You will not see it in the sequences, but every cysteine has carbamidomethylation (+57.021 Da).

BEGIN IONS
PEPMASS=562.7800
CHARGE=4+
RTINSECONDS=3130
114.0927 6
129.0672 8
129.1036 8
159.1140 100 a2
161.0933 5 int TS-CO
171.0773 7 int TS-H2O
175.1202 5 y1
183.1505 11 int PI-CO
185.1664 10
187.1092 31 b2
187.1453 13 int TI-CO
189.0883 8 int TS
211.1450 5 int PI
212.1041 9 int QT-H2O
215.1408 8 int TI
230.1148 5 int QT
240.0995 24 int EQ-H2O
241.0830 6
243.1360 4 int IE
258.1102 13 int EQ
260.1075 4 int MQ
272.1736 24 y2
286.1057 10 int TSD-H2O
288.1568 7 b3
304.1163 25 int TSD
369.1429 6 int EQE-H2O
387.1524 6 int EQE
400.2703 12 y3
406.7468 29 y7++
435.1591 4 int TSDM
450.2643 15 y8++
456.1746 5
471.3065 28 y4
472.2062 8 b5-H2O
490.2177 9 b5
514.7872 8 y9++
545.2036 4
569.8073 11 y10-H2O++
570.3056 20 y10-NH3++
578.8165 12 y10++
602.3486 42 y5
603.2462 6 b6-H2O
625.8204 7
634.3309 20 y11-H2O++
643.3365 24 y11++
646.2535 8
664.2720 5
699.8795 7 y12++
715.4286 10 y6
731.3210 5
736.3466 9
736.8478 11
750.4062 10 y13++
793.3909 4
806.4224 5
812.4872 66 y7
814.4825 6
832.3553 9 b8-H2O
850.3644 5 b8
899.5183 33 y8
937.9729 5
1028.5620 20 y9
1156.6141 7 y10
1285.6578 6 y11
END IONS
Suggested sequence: SVTSDMQTIEQESPIMAKPR
Confidence: 90%
Modifications: none
Chemical formula: C93H158N26O34S2
Protein match: ADP-ribosylation factor GTPase-activating protein 3 (ARFGAP3, Q9NP61)
Residues: 319-338
Protein's organism: Homo sapiens
Observed mass: 2247.091 Da

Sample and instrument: The biological source of the sample is Homo sapiens. The spectra were recorded with HCD fragmentation.